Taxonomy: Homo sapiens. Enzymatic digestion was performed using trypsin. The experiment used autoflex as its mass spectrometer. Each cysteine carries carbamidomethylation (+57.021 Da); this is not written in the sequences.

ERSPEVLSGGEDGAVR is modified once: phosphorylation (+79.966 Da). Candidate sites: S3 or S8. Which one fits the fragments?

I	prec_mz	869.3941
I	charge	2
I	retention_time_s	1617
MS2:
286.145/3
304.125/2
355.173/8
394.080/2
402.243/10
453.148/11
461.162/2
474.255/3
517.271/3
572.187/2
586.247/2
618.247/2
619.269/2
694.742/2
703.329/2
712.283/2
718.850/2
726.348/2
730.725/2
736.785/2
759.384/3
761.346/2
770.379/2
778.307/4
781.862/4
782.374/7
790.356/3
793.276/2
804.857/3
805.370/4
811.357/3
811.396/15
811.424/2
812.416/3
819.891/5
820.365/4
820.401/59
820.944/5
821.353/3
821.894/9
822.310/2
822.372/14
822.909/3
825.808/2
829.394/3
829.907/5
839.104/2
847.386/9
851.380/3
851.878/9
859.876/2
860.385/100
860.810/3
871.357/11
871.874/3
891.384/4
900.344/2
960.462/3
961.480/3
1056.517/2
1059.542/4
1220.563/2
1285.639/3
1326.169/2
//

The modification is on S3: ERS(ph)PEVLSGGEDGAVR. The evidence from b3 at 453.148, y9 at 847.386 and b7 at 891.384 fits S3 and not S8.

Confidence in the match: very high
Fragment matches: 402.243 (y4) | 517.271 (y5) | 703.329 (y7) | 847.386 (y9) | 960.462 (y10) | 1059.542 (y11) | 1285.639 (y13) | 804.857 (y15^2) | 286.145 (b2) | 453.148 (b3) | 778.307 (b6) | 891.384 (b7) | 829.394 (y9-H2O) | 355.173 (b3-H3PO4) | 820.401 (p-H3PO4^2) | 860.385 (p-H2O^2)